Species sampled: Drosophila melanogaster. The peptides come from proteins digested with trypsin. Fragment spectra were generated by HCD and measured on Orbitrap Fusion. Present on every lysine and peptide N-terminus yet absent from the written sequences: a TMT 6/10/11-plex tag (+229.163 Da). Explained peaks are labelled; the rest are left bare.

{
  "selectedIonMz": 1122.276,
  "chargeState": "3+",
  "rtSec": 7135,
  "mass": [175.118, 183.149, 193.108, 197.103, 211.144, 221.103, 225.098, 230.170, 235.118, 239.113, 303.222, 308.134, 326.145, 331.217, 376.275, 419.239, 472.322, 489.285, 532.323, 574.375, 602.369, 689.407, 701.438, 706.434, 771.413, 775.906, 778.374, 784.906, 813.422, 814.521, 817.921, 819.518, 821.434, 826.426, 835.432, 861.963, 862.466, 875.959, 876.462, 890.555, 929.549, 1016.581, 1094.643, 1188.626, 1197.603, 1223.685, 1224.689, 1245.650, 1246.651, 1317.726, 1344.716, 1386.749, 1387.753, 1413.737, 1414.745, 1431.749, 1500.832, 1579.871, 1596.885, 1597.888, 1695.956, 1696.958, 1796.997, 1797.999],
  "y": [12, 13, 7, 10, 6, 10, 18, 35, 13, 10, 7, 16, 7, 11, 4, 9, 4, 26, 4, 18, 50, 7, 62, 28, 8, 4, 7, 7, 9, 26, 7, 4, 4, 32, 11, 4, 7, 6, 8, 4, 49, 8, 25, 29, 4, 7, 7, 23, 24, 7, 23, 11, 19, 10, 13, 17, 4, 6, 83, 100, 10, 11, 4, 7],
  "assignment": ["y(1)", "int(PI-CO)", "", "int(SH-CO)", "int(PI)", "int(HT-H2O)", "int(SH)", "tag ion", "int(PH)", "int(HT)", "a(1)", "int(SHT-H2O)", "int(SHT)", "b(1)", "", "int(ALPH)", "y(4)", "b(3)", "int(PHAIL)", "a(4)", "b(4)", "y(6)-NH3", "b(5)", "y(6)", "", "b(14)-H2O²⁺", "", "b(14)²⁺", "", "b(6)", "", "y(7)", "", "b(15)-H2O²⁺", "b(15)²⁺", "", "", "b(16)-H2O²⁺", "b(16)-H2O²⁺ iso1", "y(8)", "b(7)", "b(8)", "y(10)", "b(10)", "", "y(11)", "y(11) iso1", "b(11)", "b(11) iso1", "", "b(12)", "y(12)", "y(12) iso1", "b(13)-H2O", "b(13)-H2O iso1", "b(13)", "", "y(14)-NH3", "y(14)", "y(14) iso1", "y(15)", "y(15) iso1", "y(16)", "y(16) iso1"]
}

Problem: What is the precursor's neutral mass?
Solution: Neutral mass = 3 × (m/z − 1.00728) = 3363.806 Da.

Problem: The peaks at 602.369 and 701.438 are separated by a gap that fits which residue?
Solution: gap=99.069; residue=valine (V); residue mass=99.068

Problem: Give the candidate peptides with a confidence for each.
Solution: TTGIVLDSGDGVSHTVPIYEGFALPHAILR
Assignment confidence: secure, 99%
Lower-ranked matches: none

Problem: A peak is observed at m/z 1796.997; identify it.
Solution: m/z 1796.997 is assigned as y(16), that is, the last 16 residues (TVPIYEGFALPHAILR), charge 1+.

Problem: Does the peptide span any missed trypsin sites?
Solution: No missed cleavages.

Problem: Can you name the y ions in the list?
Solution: y1, y4, y6, y7, y8, y10, y11, y12, y14, y15 and y16.